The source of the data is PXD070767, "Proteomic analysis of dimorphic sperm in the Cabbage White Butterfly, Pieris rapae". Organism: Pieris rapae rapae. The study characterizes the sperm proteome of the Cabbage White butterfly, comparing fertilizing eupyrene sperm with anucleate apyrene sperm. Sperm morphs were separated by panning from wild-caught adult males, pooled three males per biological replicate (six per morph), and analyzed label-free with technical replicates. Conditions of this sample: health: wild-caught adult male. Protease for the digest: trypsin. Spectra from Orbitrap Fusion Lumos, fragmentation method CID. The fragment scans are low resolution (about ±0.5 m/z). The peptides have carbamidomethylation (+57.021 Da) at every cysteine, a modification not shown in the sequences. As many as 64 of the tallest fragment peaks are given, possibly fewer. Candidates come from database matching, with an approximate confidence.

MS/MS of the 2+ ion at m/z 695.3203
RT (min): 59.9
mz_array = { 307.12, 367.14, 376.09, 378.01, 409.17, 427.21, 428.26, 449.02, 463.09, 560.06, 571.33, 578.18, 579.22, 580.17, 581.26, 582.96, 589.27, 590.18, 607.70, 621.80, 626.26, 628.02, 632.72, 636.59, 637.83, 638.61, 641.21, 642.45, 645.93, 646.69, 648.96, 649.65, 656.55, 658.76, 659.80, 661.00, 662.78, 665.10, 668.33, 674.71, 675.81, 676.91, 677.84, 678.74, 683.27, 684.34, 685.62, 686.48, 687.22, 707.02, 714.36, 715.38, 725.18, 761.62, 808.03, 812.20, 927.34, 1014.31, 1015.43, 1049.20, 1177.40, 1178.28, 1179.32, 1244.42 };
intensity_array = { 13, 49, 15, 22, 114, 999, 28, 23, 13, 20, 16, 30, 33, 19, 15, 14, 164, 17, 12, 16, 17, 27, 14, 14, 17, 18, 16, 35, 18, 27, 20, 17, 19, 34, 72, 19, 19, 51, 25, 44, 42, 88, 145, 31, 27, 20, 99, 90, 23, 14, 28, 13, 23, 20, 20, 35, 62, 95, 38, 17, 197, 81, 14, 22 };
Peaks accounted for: 378.01: y3 | 449.02: y4 | 589.27: y10++ | 665.10: y6 | 725.18: b6 | 927.34: y8 | 1014.31: y9 | 1015.43: y9 isotope | 1177.40: y10 | 1178.28: y10 isotope
First choice: LVYSDFSEAACK
Estimated confidence: 0.99
Calculated mass: 1388.6282 Da | Explained intensity: 22% | Measured neutral mass: 1388.626 Da | Order not fixed by the main ion series: L1-V2, D5-F6, S7-E8, A10-K12